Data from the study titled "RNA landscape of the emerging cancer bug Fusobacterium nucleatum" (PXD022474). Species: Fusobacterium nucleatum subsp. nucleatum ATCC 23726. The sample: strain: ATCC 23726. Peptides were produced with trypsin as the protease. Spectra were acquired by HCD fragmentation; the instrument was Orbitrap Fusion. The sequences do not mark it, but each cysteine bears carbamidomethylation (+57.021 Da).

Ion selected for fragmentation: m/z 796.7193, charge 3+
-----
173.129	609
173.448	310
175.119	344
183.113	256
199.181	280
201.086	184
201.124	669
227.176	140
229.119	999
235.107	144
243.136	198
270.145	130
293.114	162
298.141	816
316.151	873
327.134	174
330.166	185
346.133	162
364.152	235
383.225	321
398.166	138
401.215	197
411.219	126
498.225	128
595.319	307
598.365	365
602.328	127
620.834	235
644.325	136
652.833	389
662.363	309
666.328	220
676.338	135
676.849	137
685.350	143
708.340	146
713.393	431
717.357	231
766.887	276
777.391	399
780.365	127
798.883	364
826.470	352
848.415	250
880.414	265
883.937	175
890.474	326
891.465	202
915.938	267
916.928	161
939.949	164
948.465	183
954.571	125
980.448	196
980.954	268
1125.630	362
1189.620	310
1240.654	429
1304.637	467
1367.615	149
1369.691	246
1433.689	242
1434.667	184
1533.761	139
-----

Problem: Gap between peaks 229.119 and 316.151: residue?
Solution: The peaks are 87.032 apart, matching serine (S) with residue mass 87.032.

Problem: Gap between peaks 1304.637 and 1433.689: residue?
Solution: A difference of 129.052 is observed; it matches glutamate (E), residue mass 129.043.

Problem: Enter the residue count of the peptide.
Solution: Residue count: 20.

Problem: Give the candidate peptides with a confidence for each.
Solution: LDSIEAYYEN(deam)GNKIDM(ox)NLLR
Confidence in the match: almost certain, 99%

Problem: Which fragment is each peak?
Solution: 175.119 (y1), 199.181 (internal-LL-28), 201.086 (internal-EA), 201.124 (a2), 227.176 (internal-LL), 229.119 (b2), 235.107 (internal-AY), 293.114 (internal-YE), 298.141 (b3-18), 316.151 (b3), 327.134 (internal-YY), 330.166 (internal-SIE), 364.152 (internal-EAY), 411.219 (b4-18), 595.319 (y10(2+)), 598.365 (y5-64), 620.834 (y11-64(2+)), 644.325 (y11-17(2+)), 652.833 (y11(2+)), 662.363 (y5), 708.340 (y12-18(2+)), 713.393 (y6-64), 717.357 (y12(2+)), 766.887 (y13-64(2+)), 777.391 (y6), 798.883 (y13(2+)), 826.470 (y7-64), 848.415 (y14-64(2+)), 880.414 (y14(2+)), 883.937 (y15-64(2+)), 890.474 (y7), 915.938 (y15(2+)), 954.571 (y8-64), 980.448 (y16(2+)), 980.954 (y16(2+)+i), 1125.630 (y10-64), 1189.620 (y10), 1240.654 (y11-64), 1304.637 (y11), 1433.689 (y12)